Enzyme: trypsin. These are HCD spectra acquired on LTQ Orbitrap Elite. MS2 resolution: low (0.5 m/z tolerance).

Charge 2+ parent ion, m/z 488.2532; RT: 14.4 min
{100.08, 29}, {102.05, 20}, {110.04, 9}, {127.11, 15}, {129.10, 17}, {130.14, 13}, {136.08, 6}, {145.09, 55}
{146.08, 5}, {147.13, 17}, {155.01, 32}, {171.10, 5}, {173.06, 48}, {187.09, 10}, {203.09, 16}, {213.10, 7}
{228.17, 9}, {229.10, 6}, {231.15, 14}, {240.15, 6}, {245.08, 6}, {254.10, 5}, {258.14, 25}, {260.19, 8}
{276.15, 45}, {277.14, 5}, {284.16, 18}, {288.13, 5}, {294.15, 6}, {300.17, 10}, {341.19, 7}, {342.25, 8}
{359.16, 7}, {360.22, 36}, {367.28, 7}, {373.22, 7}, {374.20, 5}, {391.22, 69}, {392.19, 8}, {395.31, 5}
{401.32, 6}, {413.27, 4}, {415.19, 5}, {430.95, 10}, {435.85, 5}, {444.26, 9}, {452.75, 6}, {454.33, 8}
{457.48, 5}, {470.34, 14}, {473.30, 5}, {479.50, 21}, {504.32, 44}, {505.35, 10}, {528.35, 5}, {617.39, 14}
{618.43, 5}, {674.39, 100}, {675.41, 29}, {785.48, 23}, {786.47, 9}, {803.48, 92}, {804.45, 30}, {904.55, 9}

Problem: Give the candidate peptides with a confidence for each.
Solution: ATEGIIDEK
Probability correct: 0.99

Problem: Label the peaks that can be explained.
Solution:
129.10,y1-H2O
145.09,a2
147.13,y1
155.01,b2-H2O
173.06,b2
258.14,y2-H2O
276.15,y2
284.16,b3-H2O
341.19,b4-H2O
359.16,b4
373.22,y3-H2O
391.22,y3
392.19,y3 isotope
452.75,y8++
454.33,b5-H2O
479.50,parent-H2O++
504.32,y4
505.35,y4 isotope
617.39,y5
618.43,y5 isotope
674.39,y6
675.41,y6 isotope
785.48,y7-H2O
786.47,y7-H2O isotope
803.48,y7
804.45,y7 isotope
904.55,y8

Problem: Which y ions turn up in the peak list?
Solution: y1, y2, y3, y4, y5, y6, y7 and y8.

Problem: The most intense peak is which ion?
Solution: m/z 674.39 represents y6, namely the last 6 residues (GIIDEK), charge 1+.

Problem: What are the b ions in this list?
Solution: b2 and b4.